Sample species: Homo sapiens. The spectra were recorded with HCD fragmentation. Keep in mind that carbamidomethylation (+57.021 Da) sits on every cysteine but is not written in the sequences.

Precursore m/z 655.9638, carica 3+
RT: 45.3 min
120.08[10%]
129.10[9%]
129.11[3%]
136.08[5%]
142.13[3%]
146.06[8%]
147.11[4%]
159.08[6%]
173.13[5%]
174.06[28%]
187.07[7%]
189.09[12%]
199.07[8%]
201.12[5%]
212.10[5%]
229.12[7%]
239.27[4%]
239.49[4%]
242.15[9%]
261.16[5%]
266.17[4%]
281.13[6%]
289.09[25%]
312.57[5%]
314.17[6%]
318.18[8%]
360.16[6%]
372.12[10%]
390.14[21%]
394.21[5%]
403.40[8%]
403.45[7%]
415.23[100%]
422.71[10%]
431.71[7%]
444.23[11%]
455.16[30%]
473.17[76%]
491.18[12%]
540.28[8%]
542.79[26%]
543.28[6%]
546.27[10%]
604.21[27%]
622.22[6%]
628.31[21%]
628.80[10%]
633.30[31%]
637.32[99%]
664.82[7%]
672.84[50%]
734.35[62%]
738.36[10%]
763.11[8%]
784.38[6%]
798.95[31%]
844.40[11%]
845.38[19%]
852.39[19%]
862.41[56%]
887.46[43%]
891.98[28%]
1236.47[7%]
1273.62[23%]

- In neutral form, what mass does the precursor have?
  1964.870 Da, the result of (m/z minus 1.00728) times 3.

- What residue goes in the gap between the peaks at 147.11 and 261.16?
  Difference 114.05, in line with asparagine (N) (residue mass 114.04).

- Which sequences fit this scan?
  [Acetyl]-MDTTMAPNSLQTSMPGNK
Confidence: near certain

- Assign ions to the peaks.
  129.10	y1-H2O
146.06	a1
147.11	y1
173.13	int SL-CO
174.06	b1
189.09	int TS
201.12	int SL
212.10	int PN
242.15	int LQ
261.16	y2
289.09	b2
318.18	y3
372.12	b3-H2O
390.14	b3
415.23	y4
422.71	y8-H2O 2+
431.71	y8 2+
473.17	b4-H2O
491.18	b4
540.28	int PNSLQ
546.27	y5
604.21	b5-H2O
622.22	b5
628.31	y12-H2O 2+
628.80	y12-NH3 2+
633.30	y6
637.32	y12 2+
672.84	y13 2+
734.35	y7
738.36	y14 2+
844.40	y8-H2O
845.38	y8-NH3
862.41	y8
1273.62	y12

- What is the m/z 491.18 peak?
  You are looking at b4 at m/z 491.18, which corresponds to the first 4 residues (MDTT), charge 1+.

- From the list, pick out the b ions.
  b1, b2, b3, b4 and b5.

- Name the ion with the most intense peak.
  Identity of m/z 415.23: y4 - the last 4 residues (PGNK), charge 1+.